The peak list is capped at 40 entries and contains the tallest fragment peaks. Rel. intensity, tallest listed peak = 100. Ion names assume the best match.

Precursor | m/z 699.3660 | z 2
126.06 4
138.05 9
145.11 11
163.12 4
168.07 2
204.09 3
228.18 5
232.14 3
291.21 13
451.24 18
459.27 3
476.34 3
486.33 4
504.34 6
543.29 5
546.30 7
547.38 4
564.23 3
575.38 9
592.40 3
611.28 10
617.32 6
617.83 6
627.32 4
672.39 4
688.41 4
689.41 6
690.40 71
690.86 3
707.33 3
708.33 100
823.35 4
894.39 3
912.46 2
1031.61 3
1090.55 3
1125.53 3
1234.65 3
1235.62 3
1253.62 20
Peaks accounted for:
  291.21 y1
  451.24 y2
  611.28 y3
  708.33 y4
  823.35 y5
  894.39 y6
  232.14 b1
  504.34 b2
  575.38 b3
  690.40 b4
  486.33 b2-H2O
  672.39 b4-H2O
  476.34 a2
  547.38 a3
  690.86 precursor-NH3^2+
  459.27 K(itraq4)AD internal
  145.11 whole tag
Shortlist:
#1 (itraq4)-SK(itraq4)ADPC(cam)C(cam)K(itraq4) [confident]
Mods: an iTRAQ 4-plex tag on the N-terminus, an iTRAQ 4-plex tag on K2, carbamidomethylation on C6, carbamidomethylation on C7 and an iTRAQ 4-plex tag on K8
Elemental formula: C49[13C]9H100N15[15N]3O17S2
Intensity explained: 71%
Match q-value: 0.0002
Protein: A-kinase anchor protein 4 (Akap4, Q60662)
Protein positions: 481-488
Species: Mus musculus
Observed mass: 1396.717 Da
Order taken from the database: none

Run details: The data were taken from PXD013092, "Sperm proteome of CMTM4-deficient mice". The sample under study is from Mus musculus. The sample: material: sperm; itraq mix: Cmtm4 knockout and wild type. Digestion enzyme: trypsin. Data were collected on Q Exactive.